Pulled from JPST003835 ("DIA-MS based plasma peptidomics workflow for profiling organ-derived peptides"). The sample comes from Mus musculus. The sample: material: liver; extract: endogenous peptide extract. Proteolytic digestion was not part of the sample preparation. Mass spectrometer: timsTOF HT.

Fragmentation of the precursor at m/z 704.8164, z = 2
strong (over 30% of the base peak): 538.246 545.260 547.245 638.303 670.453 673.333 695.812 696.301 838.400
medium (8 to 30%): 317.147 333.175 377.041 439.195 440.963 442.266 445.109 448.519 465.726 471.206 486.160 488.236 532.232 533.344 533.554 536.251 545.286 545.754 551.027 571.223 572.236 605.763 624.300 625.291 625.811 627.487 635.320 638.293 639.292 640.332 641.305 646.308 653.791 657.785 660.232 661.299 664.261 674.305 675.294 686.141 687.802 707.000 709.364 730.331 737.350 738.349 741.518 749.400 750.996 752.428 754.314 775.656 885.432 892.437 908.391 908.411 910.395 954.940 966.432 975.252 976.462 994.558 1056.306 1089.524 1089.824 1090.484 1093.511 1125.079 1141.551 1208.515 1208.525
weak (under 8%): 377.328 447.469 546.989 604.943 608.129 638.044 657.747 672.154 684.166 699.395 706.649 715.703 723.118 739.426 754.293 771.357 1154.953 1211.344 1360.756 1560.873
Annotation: 571.22 [y4+]; 771.36 [y6+]; 908.39 [y7+]; 547.25 [y9++]; 1208.52 [y10+]; 661.30 [y11++]; 638.29 [b6+]; 737.35 [b7+]; 838.40 [b8+]; 488.24 [b9++]; 1089.52 [b10+]; 545.26 [b10++]; 754.31 [y6-NH3+]; 538.25 [y9-H2O++]; 536.25 [b10-H2O++]; 709.36 [a7+]; 695.81 [prec-H2O++]; 696.30 [prec-NH3++]
Sequences that fit:
  SIDQGHVTHNWD (99%)
Mods: none
Precursor mass error: +1.1 ppm
Backbone bonds with an ion: 9 of 11
Protein's organism: Mus musculus
Observed mass: 1407.618 Da
Residues whose order the peaks leave open: Q4-G5, W11-D12